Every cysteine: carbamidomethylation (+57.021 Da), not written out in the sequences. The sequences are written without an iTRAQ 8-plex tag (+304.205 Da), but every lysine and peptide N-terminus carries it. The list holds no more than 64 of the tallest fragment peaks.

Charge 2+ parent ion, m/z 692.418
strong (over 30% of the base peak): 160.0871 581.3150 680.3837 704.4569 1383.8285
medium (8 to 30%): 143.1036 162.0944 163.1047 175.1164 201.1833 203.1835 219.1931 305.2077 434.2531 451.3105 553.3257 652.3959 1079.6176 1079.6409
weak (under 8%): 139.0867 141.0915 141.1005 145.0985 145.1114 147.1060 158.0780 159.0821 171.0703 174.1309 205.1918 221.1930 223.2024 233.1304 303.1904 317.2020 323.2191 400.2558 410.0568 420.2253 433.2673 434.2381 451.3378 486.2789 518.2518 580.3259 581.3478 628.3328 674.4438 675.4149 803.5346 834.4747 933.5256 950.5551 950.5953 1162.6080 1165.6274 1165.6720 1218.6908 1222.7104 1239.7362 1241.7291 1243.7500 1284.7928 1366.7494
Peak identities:
ion	m/z
y1+ +K	451.31
y4+ +PGV	704.46
y5+ +V	803.53
y6+ +F	950.60
b1+ +E	434.25
b2+ +F	581.32
b3+ +V	680.38
b5+ +PG	834.47
b6+ +V	933.53
a2+	553.33
a3+	652.40
Proposed sequence: EFVPGVK
Est. probability: 0.80
Next best: EFVPVGK (0.15)
Observed mass: 1382.821 Da

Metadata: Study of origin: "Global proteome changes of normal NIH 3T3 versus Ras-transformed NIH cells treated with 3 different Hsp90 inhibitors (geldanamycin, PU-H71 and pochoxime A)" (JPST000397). Sample organism: Mus musculus. Recorded for this sample: material: cultured fibroblast cells; time: 24 h treatment; medium: DMEM with 10% fetal bovine serum; mixed in run: normal NIH-3T3 and Ras-transformed NIH-3T3 cells treated with vehicle (DMSO), geldanamycin, PU-H71 or pochoxime A. Peptides were generated by digestion with trypsin. Acquisition instrument: TripleTOF 5600.